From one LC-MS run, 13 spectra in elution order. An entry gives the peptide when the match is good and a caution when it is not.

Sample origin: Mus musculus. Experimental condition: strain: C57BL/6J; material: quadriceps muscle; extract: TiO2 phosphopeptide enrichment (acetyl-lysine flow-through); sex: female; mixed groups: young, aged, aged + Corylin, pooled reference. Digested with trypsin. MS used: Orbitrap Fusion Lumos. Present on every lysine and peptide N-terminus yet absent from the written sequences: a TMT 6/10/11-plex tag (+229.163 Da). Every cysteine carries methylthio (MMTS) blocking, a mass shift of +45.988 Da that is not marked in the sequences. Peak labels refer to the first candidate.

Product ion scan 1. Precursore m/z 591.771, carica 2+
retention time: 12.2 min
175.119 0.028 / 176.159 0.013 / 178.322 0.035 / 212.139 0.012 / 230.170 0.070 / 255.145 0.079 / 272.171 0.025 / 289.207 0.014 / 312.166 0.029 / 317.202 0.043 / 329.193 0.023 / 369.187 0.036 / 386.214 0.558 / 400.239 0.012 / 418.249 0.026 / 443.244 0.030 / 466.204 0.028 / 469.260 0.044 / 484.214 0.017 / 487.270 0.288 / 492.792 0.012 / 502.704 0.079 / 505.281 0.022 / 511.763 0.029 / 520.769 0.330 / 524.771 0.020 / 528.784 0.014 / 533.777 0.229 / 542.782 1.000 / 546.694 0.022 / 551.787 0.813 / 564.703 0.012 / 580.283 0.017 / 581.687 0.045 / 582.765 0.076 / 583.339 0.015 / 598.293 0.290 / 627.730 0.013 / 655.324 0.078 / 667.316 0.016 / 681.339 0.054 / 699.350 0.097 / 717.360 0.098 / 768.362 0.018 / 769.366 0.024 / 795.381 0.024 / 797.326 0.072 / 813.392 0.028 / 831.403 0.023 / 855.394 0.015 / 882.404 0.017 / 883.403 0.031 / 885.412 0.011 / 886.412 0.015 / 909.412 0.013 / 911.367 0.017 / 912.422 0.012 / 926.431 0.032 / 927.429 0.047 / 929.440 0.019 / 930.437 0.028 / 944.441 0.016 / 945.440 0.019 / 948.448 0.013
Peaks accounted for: 175.119 is y1; 230.170 is tag ion; 255.145 is y2-17; 272.171 is y2; 289.207 is a1; 312.166 is y3-17; 317.202 is b1; 329.193 is y3; 369.187 is y4-17; 386.214 is y4; 400.239 is b2-18; 418.249 is b2; 484.214 is y5-17; 487.270 is b3-98; 542.782 is precursor-98^2; 580.283 is y6-18; 582.765 is precursor-18^2; 598.293 is y6; 667.316 is y7-98; 699.350 is b5-98; 768.362 is y8-98; 797.326 is b5; 813.392 is b7-98; 911.367 is b7
Potential peptides: {"STS(ph)PDGGPR": 0.99}
Modifications: phosphorylation on S3
Formula: C42[13C]4H77N13[15N]O20P
Share of listed intensity explained: 54%
Backbone bonds with an ion: 7 of 8
Species: Mus musculus

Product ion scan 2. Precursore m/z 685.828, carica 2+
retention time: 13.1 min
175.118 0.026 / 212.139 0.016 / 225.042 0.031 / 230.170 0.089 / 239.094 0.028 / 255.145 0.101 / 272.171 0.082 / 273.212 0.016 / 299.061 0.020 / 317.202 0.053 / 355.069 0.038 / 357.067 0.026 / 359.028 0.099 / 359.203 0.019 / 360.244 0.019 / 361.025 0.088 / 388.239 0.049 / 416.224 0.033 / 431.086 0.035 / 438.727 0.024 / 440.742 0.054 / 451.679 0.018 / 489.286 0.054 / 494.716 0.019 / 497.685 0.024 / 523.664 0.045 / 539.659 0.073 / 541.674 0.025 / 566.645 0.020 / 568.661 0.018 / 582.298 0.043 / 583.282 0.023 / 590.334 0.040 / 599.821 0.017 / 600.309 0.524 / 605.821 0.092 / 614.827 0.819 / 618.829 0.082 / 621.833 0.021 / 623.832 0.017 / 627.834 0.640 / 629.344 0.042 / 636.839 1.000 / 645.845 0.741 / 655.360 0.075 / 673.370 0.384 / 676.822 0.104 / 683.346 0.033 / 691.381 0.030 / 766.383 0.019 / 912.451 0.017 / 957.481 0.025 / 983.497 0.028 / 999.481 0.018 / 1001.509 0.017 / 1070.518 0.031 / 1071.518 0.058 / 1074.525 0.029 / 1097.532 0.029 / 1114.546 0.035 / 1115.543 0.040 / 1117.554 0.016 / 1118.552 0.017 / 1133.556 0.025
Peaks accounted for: 175.118 is y1; 230.170 is tag ion; 255.145 is y2-17; 272.171 is y2; 317.202 is b1; 359.203 is y3; 360.244 is a2; 388.239 is b2; 416.224 is y4; 489.286 is b3; 582.298 is y6-18; 583.282 is y6-17; 590.334 is b4; 600.309 is y6; 636.839 is precursor-98^2; 673.370 is b5-98; 676.822 is precursor-18^2; 683.346 is y7-98; 1001.509 is b9-98
Potential peptides: {"SATTT(ph)PSGSPR": 0.98}
Modifications: phosphorylation on T5
Formula: C50[13C]4H93N15[15N]O23P
Share of listed intensity explained: 42%
Backbone bonds with an ion: 9 of 10
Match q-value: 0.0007
Species: Mus musculus

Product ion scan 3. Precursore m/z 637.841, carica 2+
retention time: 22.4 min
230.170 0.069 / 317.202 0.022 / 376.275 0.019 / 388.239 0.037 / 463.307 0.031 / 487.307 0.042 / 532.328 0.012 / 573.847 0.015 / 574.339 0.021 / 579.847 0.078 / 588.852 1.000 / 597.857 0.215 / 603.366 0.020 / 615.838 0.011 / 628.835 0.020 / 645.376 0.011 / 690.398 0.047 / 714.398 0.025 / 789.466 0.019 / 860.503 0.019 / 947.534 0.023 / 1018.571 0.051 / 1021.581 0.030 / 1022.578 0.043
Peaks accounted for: 230.170 is tag ion; 317.202 is b1; 376.275 is y1; 388.239 is b2; 463.307 is y2; 487.307 is b3; 532.328 is y3-98; 574.339 is b4; 588.852 is precursor-98^2; 603.366 is y4-98; 628.835 is precursor-18^2; 645.376 is b5; 690.398 is y5-98; 714.398 is b6-98; 789.466 is y6-98; 860.503 is y7-98
Potential peptides: {"SAVSAS(ph)SK": 0.98}
Modifications: phosphorylation on S6
Formula: C45[13C]8H94N11[15N]2O20P
Share of listed intensity explained: 75%
Backbone bonds with an ion: 7 of 7
Species: Mus musculus

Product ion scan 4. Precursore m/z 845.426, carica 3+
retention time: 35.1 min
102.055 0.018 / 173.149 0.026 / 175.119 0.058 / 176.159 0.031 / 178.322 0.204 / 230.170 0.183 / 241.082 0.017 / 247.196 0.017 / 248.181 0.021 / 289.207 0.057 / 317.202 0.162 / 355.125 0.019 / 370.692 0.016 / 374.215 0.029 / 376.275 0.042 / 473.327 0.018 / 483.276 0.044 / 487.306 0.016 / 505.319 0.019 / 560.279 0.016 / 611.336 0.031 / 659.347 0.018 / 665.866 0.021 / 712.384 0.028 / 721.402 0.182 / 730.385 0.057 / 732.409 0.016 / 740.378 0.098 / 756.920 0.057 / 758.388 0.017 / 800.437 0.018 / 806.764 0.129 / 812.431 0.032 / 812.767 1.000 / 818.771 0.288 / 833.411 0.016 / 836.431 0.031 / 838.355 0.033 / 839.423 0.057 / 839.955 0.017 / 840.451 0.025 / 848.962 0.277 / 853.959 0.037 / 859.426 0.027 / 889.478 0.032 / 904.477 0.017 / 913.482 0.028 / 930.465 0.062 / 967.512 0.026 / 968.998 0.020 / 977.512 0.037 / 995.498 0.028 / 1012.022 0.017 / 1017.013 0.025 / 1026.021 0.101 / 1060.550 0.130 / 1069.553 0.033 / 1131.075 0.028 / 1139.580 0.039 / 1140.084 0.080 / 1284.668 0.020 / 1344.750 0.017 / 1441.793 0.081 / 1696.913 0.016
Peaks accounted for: 102.055 is E immonium; 175.119 is y1; 230.170 is tag ion; 289.207 is a1; 317.202 is b1; 374.215 is y3; 483.276 is b3-98; 560.279 is y5; 611.336 is b4-98; 659.347 is y6; 721.402 is y12^2; 730.385 is y7; 740.378 is b5-98; 756.920 is y13^2; 800.437 is y14^2; 812.767 is precursor-98^3; 838.355 is b5; 839.423 is precursor-18^3; 839.955 is y15-18^2; 840.451 is y15-17^2; 848.962 is y15^2; 853.959 is b13-98^2; 859.426 is y8; 889.478 is b14-98^2; 904.477 is y16-18^2; 913.482 is y16^2; 930.465 is y9; 968.998 is y17-17^2; 977.512 is y17^2; 995.498 is b8-98; 1012.022 is y18-98^2; 1060.550 is y19-98^2; 1344.750 is y11; 1441.793 is y12; 1696.913 is y15
Potential peptides: {"SPS(ph)QEPSAPGKAEAVGEQAR": 0.98}
Modifications: phosphorylation on S3
Formula: C98[13C]8H175N28[15N]2O39P
Share of listed intensity explained: 68%
Backbone bonds with an ion: 15 of 19
Species: Mus musculus

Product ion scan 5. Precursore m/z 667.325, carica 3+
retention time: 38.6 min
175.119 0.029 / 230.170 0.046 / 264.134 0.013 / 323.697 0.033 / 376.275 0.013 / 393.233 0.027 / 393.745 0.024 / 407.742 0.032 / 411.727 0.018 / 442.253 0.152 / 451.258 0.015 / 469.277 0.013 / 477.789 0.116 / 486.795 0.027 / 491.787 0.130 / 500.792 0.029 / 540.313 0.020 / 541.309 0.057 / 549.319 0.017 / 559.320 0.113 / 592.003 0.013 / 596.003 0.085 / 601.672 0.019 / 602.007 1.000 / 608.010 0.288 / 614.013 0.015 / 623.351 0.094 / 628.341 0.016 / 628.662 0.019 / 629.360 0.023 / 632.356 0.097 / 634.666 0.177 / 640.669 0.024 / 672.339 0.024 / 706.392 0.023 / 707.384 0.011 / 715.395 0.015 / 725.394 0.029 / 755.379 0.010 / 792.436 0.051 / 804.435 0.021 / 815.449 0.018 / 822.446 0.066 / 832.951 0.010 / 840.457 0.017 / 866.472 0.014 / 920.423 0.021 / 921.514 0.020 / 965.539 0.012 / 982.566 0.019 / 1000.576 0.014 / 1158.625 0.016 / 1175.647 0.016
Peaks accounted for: 175.119 is y1; 230.170 is tag ion; 323.697 is b3^2; 393.233 is b1; 407.742 is b5^2; 411.727 is y8-98^2; 442.253 is b6-98^2; 491.787 is b7-98^2; 540.313 is b8-98^2; 541.309 is y5-18; 559.320 is y5; 628.341 is y6-98; 629.360 is b3-17; 634.666 is precursor-98^3; 672.339 is b10-98^2; 725.394 is y7-98; 755.379 is y14-98^2; 822.446 is y8-98; 920.423 is y8; 921.514 is y9-98; 982.566 is b7-98
Potential peptides: {"YPRPAS(ph)VPPS(ph)PSLSR": 0.95}
Modifications: phosphorylation on S6 and phosphorylation on S10
Formula: C80[13C]4H137N22[15N]O29P2
Share of listed intensity explained: 33%
Backbone bonds with an ion: 6 of 14
Species: Mus musculus

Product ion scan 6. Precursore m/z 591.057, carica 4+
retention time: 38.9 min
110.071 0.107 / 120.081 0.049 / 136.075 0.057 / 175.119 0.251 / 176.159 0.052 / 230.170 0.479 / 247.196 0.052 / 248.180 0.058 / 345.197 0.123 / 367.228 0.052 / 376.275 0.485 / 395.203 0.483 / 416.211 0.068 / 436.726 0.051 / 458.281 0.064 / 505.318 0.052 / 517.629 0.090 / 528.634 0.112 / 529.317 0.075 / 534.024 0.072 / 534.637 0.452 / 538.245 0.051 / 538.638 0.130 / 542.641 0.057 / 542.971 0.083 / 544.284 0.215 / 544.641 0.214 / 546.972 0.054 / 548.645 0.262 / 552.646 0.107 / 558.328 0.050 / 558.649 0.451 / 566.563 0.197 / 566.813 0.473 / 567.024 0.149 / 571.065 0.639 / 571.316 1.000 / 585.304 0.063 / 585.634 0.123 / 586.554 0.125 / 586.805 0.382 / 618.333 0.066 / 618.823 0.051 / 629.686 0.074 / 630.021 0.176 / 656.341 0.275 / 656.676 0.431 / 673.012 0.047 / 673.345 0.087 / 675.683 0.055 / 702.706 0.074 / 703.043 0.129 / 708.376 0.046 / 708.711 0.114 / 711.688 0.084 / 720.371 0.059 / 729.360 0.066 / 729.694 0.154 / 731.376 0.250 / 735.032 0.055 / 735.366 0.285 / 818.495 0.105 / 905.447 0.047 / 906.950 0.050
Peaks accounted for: 136.075 is Y immonium; 175.119 is y1; 230.170 is tag ion; 345.197 is b1; 395.203 is y3; 458.281 is b2; 529.317 is b3; 544.284 is y8^3; 566.563 is precursor-98^4; 566.813 is precursor-98^4 iso1; 586.554 is precursor-18^4; 586.805 is precursor-17^4; 656.341 is b10^3; 656.676 is b10^3 iso1; 673.012 is y12^3; 673.345 is y12^3 iso1; 731.376 is b5
Potential peptides: {"DIASDYKY(ph)KDGYR": 0.60, "DIASDY(ph)KYKDGYR": 0.40}
Positional isomers that this scan does not fully resolve.
Species: Mus musculus

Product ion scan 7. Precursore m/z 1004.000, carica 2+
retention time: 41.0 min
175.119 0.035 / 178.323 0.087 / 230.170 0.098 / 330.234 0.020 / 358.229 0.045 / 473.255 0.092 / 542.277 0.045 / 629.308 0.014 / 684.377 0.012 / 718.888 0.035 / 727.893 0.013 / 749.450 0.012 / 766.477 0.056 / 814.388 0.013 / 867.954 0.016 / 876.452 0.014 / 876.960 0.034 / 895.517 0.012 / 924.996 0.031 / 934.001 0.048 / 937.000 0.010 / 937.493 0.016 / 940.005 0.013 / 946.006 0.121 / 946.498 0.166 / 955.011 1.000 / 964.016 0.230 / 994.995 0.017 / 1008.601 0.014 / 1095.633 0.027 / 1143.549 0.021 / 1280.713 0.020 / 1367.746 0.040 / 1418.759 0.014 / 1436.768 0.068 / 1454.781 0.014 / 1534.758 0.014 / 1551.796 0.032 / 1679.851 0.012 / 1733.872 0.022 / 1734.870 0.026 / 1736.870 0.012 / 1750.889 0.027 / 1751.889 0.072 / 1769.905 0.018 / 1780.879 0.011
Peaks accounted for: 175.119 is y1; 230.170 is tag ion; 330.234 is a1; 358.229 is b1; 473.255 is b2; 542.277 is b3-98; 629.308 is b4-98; 684.377 is y10^2; 718.888 is y11-98^2; 749.450 is y4-17; 766.477 is y4; 814.388 is b6-98; 867.954 is b12-98^2; 895.517 is y5; 955.011 is precursor-98^2; 994.995 is precursor-18^2; 1008.601 is y6; 1095.633 is y7; 1143.549 is b9-98; 1280.713 is y9; 1367.746 is y10; 1436.768 is y11-98; 1551.796 is y12-98
Potential peptides: {"QDS(ph)SGQSLESFKR": 0.99}
Modifications: phosphorylation on S3
Formula: C76[13C]8H138N21[15N]2O31P
Share of listed intensity explained: 63%
Backbone bonds with an ion: 9 of 12
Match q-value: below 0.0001
Species: Mus musculus

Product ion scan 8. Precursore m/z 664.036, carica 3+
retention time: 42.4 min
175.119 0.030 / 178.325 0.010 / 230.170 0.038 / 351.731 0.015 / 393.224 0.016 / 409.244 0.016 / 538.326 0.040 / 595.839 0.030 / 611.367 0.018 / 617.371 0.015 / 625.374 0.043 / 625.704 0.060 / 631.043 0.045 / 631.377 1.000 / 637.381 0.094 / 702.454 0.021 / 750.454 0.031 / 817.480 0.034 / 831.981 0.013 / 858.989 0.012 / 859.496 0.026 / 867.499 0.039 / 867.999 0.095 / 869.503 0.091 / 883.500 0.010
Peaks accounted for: 175.119 is y1; 230.170 is tag ion; 351.731 is b2^2; 393.224 is y3; 409.244 is b3^2; 538.326 is y7-98^2; 595.839 is y8-98^2; 631.377 is precursor-98^3; 702.454 is b2; 750.454 is b7-98^2; 817.480 is b3
Potential peptides: {"KDDEKLT(ph)AFR": 0.90}
Modifications: phosphorylation on T7
Formula: C77[13C]12H148N18[15N]3O27P
Share of listed intensity explained: 69%
Backbone bonds with an ion: 4 of 9
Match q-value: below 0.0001
Species: Mus musculus

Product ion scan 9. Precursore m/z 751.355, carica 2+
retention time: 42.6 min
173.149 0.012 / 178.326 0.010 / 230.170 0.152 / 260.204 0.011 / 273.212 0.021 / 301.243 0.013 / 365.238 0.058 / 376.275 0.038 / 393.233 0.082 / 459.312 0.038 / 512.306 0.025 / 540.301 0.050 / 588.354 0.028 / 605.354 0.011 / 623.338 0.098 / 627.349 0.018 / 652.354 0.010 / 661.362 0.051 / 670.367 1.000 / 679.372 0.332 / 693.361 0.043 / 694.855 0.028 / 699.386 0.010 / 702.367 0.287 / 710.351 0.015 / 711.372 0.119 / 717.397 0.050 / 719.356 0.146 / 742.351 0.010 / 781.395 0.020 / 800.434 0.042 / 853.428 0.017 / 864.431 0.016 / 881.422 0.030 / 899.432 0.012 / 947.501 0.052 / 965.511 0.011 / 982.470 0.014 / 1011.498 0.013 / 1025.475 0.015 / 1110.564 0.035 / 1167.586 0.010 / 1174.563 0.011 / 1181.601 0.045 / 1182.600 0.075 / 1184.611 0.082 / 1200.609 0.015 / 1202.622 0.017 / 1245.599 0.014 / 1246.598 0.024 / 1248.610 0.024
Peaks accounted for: 230.170 is tag ion; 365.238 is a1; 376.275 is y1; 393.233 is b1; 459.312 is y2-64; 512.306 is a2; 540.301 is b2; 588.354 is y3-64; 623.338 is b3-98; 652.354 is y3; 702.367 is precursor-98^2; 717.397 is y4-64; 719.356 is precursor-64^2; 742.351 is precursor-18^2; 781.395 is y4; 864.431 is y5-98; 881.422 is b5-98; 1011.498 is y6-98
Potential peptides: {"YFT(ph)EEM(ox)K": 0.99}
Modifications: phosphorylation on T3 and oxidation on M6
Formula: C59[13C]8H103N10[15N]2O22PS
Share of listed intensity explained: 34%
Backbone bonds with an ion: 5 of 6
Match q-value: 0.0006
Species: Mus musculus

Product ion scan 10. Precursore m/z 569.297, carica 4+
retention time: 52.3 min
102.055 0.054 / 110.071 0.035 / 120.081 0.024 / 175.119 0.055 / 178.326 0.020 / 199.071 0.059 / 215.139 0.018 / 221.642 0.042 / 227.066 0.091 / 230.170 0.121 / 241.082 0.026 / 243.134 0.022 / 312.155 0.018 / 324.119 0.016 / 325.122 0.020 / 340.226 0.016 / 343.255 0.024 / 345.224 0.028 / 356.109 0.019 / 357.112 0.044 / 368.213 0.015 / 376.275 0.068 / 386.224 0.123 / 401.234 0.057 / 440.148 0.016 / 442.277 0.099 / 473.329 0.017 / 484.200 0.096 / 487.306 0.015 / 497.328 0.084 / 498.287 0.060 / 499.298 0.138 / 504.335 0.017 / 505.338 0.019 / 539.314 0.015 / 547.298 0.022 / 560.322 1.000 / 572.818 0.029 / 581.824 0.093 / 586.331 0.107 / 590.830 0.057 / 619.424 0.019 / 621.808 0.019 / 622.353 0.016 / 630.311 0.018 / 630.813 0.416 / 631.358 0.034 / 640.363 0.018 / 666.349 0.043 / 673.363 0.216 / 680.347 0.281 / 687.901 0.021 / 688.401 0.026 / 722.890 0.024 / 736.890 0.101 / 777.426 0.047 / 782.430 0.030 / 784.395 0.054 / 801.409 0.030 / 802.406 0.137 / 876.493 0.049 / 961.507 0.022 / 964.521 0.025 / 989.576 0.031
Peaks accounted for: 102.055 is E immonium; 175.119 is y1; 215.139 is internal LE-28; 221.642 is y4^2; 230.170 is tag ion; 243.134 is internal LE; 312.155 is internal PDV; 345.224 is y3; 386.224 is b2-98; 442.277 is y4; 484.200 is b2; 499.298 is y5; 581.824 is b9-98^2; 586.331 is y6; 621.808 is b9-18^2; 630.813 is b9^2; 631.358 is b10-98^2; 673.363 is y7; 680.347 is b10^2; 687.901 is b11-98^2; 688.401 is b11-98^2 iso1; 736.890 is b11^2; 784.395 is y8-18; 801.409 is b12^2; 802.406 is y8
Potential peptides: {"SS(ph)PPLRTPDVLESSGPAVR": 0.75, "S(ph)SPPLRTPDVLESSGPAVR": 0.20}
Positional isomers that this scan does not fully resolve.
Species: Mus musculus

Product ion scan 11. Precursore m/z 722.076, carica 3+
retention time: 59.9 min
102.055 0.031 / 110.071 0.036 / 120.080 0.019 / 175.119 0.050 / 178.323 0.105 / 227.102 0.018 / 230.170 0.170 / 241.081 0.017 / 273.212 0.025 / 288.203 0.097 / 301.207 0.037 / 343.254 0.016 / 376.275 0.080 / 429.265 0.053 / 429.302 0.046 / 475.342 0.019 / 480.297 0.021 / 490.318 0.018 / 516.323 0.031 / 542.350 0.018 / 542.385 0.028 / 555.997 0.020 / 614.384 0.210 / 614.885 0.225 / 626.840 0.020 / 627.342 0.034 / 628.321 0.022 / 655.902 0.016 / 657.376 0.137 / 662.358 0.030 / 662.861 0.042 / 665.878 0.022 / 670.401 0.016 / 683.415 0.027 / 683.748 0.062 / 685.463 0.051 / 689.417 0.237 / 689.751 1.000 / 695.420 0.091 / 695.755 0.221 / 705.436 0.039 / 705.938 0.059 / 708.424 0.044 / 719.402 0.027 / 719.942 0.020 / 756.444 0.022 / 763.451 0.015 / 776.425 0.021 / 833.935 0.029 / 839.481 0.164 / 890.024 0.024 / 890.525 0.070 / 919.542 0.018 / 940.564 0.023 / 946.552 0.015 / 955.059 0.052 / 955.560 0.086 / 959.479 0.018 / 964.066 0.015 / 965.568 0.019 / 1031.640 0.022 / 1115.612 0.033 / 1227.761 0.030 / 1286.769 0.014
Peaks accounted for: 102.055 is E immonium; 175.119 is y1; 230.170 is tag ion; 273.212 is a1; 288.203 is y2; 301.207 is b1; 429.265 is b2; 516.323 is y7^2; 542.350 is b3; 614.384 is y9^2; 614.885 is y9^2 iso1; 655.902 is y10-98^2; 657.376 is b4; 689.417 is precursor-98^3; 705.436 is y11-98^2; 705.938 is y11-98^2 iso1; 756.444 is b5; 839.481 is b6-98; 890.024 is b13-98^2; 1031.640 is y7; 1227.761 is y9
Potential peptides: {"AQIDVT(ph)PVGSKLEIR": 0.99}
Modifications: phosphorylation on T6
Formula: C87[13C]8H165N22[15N]2O30P
Share of listed intensity explained: 39%
Backbone bonds with an ion: 9 of 14
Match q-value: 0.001
Species: Mus musculus

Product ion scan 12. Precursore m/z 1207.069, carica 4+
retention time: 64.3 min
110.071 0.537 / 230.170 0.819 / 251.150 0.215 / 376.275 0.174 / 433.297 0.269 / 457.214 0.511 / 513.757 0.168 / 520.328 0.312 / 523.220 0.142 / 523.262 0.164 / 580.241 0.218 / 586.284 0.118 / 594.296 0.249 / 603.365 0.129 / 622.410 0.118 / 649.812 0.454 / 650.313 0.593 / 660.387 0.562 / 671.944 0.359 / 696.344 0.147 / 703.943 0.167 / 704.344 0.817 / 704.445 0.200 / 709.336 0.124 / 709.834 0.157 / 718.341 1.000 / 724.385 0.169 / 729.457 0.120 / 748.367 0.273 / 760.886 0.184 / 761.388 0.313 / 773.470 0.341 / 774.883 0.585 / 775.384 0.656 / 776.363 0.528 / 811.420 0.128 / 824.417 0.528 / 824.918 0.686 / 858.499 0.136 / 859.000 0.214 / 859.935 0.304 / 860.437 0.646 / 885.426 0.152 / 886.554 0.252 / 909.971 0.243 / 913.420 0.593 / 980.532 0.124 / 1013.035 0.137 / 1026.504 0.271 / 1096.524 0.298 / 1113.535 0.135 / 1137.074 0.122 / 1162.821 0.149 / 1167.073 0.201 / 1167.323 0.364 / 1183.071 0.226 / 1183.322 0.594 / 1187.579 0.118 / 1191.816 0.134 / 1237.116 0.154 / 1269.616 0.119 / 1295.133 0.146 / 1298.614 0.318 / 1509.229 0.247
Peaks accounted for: 110.071 is H immonium; 230.170 is tag ion; 376.275 is y1; 433.297 is y2; 457.214 is b7^2; 513.757 is b8^2; 520.328 is y3; 523.220 is b3; 580.241 is b4; 603.365 is y4-64; 649.812 is b11^2; 650.313 is b11^2 iso1; 660.387 is y5-64; 671.944 is y9-64^2; 703.943 is y9^2; 704.445 is y9^2 iso1; 709.336 is b12-18^2; 709.834 is b12-17^2; 718.341 is b12^2; 724.385 is y5; 748.367 is a6; 773.470 is y6-64; 774.883 is b13^2; 775.384 is b13^2 iso1; 776.363 is b6; 824.417 is b14^2; 824.918 is b14^2 iso1; 859.935 is b15^2; 885.426 is a7; 886.554 is y7-64; 913.420 is b7; 1026.504 is b8; 1113.535 is b9; 1298.614 is b11
Potential peptides: {"CGSGPVHISGQHLVAVEEDAES(ph)EDEDEEDVKLLGM(ox)SGK": 0.90}
Modifications: phosphorylation on S22 and oxidation on M35
Formula: C190[13C]12H326N48[15N]3O76PS3
Share of listed intensity explained: 65%
Backbone bonds with an ion: 16 of 37
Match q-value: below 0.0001
Species: Mus musculus

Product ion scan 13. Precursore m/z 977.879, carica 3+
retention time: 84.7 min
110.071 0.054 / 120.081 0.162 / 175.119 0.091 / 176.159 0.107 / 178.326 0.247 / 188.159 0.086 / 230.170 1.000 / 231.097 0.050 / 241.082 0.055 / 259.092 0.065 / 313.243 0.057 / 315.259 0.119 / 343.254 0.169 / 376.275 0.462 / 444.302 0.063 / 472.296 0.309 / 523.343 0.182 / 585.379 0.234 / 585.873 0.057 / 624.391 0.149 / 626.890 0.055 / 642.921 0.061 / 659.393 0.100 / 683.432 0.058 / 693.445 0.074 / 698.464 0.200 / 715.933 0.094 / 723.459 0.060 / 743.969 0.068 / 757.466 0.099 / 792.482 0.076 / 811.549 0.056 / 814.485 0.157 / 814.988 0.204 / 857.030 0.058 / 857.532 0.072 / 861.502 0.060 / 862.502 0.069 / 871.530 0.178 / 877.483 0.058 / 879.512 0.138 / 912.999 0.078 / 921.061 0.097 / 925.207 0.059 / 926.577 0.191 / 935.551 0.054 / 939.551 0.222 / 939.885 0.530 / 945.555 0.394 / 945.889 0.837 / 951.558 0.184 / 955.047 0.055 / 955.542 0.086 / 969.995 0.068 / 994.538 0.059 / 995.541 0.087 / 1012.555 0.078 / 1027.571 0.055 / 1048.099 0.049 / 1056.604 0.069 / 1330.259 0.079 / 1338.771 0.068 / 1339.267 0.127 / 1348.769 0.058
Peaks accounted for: 120.081 is F immonium; 230.170 is tag ion; 315.259 is a1; 343.254 is b1; 376.275 is y1; 444.302 is a2; 472.296 is b2; 523.343 is y2; 585.379 is b3; 624.391 is y3; 698.464 is b4; 723.459 is y4; 757.466 is b9^2; 792.482 is y5-98; 811.549 is b5; 814.485 is b10^2; 814.988 is b10^2 iso1; 879.512 is y6-98; 926.577 is b6; 994.538 is y7-98
Potential peptides: {"LELLIDKTENLVDSS(ph)VTFK": 0.85, "LELLIDKTENLVDS(ph)SVTFK": 0.15}
Positional isomers that this scan does not fully resolve.
Modifications: phosphorylation on S15
Formula: C121[13C]12H223N25[15N]3O42P
Share of listed intensity explained: 44%
Backbone bonds with an ion: 12 of 18
Species: Mus musculus